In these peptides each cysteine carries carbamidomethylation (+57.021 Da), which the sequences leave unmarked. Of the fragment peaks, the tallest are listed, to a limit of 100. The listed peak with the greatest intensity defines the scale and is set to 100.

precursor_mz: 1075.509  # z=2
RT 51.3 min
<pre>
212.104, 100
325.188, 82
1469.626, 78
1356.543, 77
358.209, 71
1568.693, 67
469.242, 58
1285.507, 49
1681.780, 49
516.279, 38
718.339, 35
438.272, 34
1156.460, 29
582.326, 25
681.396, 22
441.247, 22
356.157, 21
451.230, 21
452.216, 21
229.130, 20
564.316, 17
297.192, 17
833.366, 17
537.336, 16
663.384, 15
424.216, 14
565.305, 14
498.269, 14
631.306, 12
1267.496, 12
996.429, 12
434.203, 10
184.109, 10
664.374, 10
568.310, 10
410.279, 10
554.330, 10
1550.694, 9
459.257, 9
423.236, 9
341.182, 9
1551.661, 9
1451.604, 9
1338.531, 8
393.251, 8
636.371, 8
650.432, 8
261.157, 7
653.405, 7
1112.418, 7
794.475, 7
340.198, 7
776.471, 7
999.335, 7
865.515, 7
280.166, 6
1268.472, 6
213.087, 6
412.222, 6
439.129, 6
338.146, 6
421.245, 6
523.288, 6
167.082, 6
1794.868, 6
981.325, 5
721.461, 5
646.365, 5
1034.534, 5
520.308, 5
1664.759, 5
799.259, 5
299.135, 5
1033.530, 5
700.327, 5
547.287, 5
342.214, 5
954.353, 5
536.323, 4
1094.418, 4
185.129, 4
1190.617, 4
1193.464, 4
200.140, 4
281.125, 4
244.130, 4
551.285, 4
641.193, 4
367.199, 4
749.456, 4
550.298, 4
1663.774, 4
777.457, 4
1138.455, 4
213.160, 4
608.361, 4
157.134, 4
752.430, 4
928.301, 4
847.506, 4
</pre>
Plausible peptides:
* GSPNIIVLAECYDSDGTPNK: 99%
PTMs: only the fixed ones; Molecular formula: C91H144N24O34S; Backbone bonds with an ion: 15 of 19; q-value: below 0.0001; Observed mass: 2149.003 Da
Peaks accounted for:
* 157.134 = int. LA-CO
* 184.109 = int. PN-CO
* 185.129 = int. LA
* 212.104 = int. PN
* 213.160 = int. IV
* 244.130 = y2-NH3
* 261.157 = y2
* 281.125 = int. SPN-H2O
* 299.135 = int. SPN
* 325.188 = int. PNI
* 338.146 = b4-H2O
* 340.198 = y3-H2O
* 341.182 = y3-NH3
* 356.157 = b4
* 358.209 = y3
* 412.222 = int. SPNI
* 438.272 = int. PNII
* 439.129 = int. CYD
* 441.247 = y4-H2O
* 451.230 = b5-H2O
* 452.216 = b5-NH3
* 459.257 = y4
* 469.242 = b5
* 498.269 = y5-H2O
* 516.279 = y5
* 554.330 = a6
* 564.316 = b6-H2O
* 565.305 = b6-NH3
* 582.326 = b6
* 631.306 = y6
* 653.405 = a7
* 663.384 = b7-H2O
* 664.374 = b7-NH3
* 681.396 = b7
* 700.327 = y7-H2O
* 718.339 = y7
* 776.471 = b8-H2O
* 777.457 = b8-NH3
* 794.475 = b8
* 833.366 = y8
* 847.506 = b9-H2O
* 865.515 = b9
* 996.429 = y9
* 1138.455 = y10-H2O
* 1156.460 = y10
* 1267.496 = y11-H2O
* 1268.472 = y11-NH3
* 1285.507 = y11
* 1338.531 = y12-H2O
* 1356.543 = y12
* 1451.604 = y13-H2O
* 1469.626 = y13
* 1550.694 = y14-H2O
* 1551.661 = y14-NH3
* 1568.693 = y14
* 1663.774 = y15-H2O
* 1664.759 = y15-NH3
* 1681.780 = y15
* 1794.868 = y16

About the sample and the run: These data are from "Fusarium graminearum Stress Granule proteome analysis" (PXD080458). The sample material stems from Fusarium graminearum. Sample details: extract: stress granule-enriched fraction. Peptides were produced with trypsin as the protease. Mass spectrometer used: Q Exactive.